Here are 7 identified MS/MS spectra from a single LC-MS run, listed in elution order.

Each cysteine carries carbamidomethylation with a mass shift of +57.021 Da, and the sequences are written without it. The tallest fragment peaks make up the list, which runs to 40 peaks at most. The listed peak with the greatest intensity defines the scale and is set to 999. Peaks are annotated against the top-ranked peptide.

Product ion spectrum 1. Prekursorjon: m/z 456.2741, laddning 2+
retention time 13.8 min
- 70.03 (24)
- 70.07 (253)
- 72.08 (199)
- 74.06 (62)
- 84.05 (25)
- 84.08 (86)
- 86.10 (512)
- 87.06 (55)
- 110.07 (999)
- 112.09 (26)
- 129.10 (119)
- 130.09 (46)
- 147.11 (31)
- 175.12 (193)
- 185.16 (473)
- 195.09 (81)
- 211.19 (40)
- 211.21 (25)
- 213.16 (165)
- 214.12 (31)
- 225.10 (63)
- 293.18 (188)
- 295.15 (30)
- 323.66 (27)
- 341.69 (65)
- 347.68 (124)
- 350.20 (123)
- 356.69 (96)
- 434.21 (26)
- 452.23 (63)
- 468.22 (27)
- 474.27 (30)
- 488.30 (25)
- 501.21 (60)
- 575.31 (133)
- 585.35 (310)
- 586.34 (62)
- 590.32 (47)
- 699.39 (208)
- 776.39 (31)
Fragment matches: 175.12 is y1 | 488.30 is y4 | 585.35 is y5 | 293.18 is y5++ | 699.39 is y6 | 350.20 is y6++ | 213.16 is b2 | 341.69 is y6-NH3++ | 185.16 is a2 | 214.12 is VN internal | 70.07 is immonium P | 72.08 is immonium V | 84.08 is immonium K-NH3 | 86.10 is immonium L/I | 87.06 is immonium N | 112.09 is immonium R-NH3
Leading candidate: LVNPANKR - fairly confident, 90%
Observed mass: 910.534 Da

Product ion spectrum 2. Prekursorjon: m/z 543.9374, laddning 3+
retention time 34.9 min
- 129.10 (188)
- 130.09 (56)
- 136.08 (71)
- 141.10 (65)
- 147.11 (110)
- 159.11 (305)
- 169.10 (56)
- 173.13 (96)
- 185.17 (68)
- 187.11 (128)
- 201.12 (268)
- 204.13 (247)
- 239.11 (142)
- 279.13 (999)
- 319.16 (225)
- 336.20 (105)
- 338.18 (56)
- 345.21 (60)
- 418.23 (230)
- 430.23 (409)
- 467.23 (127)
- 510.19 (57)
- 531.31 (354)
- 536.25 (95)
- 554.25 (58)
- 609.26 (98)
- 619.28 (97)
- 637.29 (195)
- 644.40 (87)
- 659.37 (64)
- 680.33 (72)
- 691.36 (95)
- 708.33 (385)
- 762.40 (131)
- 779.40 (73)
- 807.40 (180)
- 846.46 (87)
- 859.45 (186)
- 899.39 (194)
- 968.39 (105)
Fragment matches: 147.11 is y1 | 204.13 is y2 | 319.16 is y3 | 418.23 is y4 | 531.31 is y5 | 644.40 is y6 | 846.46 is y8 | 239.11 is b2 | 338.18 is b3 | 467.23 is b4 | 554.25 is b5 | 129.10 is y1-H2O | 130.09 is y1-NH3 | 187.11 is y2-NH3 | 536.25 is b5-H2O | 637.29 is b6-H2O | 968.39 is b9-H2O
Leading candidate: HTVESTEDSIIVDGK - confident, 99%
Observed mass: 1628.790 Da

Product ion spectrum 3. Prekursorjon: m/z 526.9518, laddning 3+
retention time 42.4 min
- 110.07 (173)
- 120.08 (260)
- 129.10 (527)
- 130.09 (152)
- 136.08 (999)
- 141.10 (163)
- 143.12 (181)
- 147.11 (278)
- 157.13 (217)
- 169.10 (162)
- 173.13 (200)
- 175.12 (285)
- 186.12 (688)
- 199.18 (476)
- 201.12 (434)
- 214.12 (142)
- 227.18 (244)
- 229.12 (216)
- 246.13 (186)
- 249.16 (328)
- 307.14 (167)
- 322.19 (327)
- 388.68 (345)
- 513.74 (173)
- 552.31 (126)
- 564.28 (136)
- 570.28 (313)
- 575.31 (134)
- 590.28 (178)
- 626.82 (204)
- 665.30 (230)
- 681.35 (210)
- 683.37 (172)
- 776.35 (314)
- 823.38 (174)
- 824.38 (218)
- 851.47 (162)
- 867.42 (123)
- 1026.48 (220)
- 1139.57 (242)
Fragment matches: 147.11 is y1 | 1026.48 is y8 | 513.74 is y8++ | 1139.57 is y9 | 570.28 is y9++ | 626.82 is y10++ | 683.37 is y11++ | 214.12 is b2 | 129.10 is y1-H2O | 130.09 is y1-NH3 | 186.12 is a2 | 136.08 is immonium Y
Leading candidate: NVLILSEKEENYK - fairly confident, 90%
Observed mass: 1577.834 Da

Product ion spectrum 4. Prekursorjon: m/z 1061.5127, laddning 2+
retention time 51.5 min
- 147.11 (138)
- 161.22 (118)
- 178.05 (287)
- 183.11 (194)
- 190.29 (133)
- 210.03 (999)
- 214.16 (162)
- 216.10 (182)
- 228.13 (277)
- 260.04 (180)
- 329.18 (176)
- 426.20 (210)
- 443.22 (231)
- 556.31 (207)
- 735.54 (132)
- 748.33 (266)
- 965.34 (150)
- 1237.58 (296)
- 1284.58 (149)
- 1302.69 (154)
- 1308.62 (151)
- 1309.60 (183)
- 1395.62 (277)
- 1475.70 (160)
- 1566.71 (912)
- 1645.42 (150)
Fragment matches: 147.11 is y1 | 748.33 is y6 | 1237.58 is y11 | 1308.62 is y12 | 1395.62 is y13 | 1566.71 is y15 | 228.13 is b2 | 329.18 is b3 | 443.22 is b4 | 556.31 is b5 | 426.20 is b4-NH3 | 216.10 is NT internal
Leading candidate: INTNIGNSATTSSIDEEVEK - fairly confident, 90%
Observed mass: 2121.011 Da

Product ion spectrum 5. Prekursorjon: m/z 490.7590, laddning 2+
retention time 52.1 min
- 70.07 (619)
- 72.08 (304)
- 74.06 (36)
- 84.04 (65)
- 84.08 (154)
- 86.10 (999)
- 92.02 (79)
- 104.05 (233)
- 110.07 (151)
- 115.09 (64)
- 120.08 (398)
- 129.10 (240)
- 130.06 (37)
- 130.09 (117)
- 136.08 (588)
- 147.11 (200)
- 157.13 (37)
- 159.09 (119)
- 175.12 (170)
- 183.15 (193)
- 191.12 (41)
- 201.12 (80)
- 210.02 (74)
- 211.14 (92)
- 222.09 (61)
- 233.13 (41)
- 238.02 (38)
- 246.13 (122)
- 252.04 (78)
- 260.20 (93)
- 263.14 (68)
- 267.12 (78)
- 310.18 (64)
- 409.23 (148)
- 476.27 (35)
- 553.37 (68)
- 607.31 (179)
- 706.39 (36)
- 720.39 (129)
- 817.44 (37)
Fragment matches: 147.11 is y1 | 260.20 is y2 | 476.27 is y4 | 607.31 is y5 | 720.39 is y6 | 817.44 is y7 | 409.23 is y7++ | 129.10 is y1-H2O | 130.09 is y1-NH3 | 233.13 is a2 | 183.15 is PL-CO internal | 211.14 is PL internal | 70.07 is immonium P | 84.04 is immonium E-H2O | 84.08 is immonium K-NH3 | 86.10 is immonium L/I | 104.05 is immonium M | 136.08 is immonium Y
Leading candidate: YPLMSELK - confident, 99%
Observed mass: 979.503 Da

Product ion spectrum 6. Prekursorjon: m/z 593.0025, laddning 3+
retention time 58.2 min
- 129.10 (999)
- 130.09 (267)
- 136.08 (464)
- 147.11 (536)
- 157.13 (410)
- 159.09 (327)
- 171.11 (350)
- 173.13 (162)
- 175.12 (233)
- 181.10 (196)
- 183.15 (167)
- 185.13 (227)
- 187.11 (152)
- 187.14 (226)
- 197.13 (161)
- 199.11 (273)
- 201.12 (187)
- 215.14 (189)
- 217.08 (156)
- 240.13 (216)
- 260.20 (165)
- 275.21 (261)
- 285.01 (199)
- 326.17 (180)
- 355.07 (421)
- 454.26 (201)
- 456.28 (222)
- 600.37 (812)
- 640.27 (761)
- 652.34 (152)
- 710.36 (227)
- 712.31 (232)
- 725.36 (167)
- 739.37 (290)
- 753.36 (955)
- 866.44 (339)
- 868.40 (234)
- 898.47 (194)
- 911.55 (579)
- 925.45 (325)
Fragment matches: 147.11 is y1 | 275.21 is y2 | 600.37 is y5 | 911.55 is y8 | 456.28 is y8++ | 640.27 is b5 | 753.36 is b6 | 866.44 is b7 | 129.10 is y1-H2O | 130.09 is y1-NH3 | 187.11 is y3-NH3++ | 725.36 is a6 | 326.17 is PLD internal | 454.26 is PLDK internal
Leading candidate: MLHEEIIPTLPLDKK - fairly confident, 90%
Observed mass: 1775.986 Da

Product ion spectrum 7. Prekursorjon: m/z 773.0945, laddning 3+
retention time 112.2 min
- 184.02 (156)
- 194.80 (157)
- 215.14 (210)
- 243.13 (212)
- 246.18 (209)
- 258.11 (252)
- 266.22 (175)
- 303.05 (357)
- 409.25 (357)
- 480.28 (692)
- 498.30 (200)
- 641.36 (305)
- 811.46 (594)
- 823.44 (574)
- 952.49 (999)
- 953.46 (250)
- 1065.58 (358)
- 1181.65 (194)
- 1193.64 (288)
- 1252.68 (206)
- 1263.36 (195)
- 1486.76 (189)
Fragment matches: 246.18 is y2 | 409.25 is y3 | 480.28 is y4 | 952.49 is y8 | 1065.58 is y9 | 1193.64 is y11 | 641.36 is b7 | 811.46 is b9 | 1181.65 is b13 | 1252.68 is b14 | 215.14 is TI internal | 243.13 is LE internal | 258.11 is AEG internal
Leading candidate: IGIASQALGIAEGALEETIAYVK - fairly confident, 90%
Observed mass: 2316.262 Da

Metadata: Sample details: organism: human gut metagenome; material: feces; clinical group: healthy; extract: protein fraction from sequential DNA/RNA/protein extraction, in-gel tryptic digest. The digesting enzyme was trypsin. Instrument for these spectra: Q Exactive HF.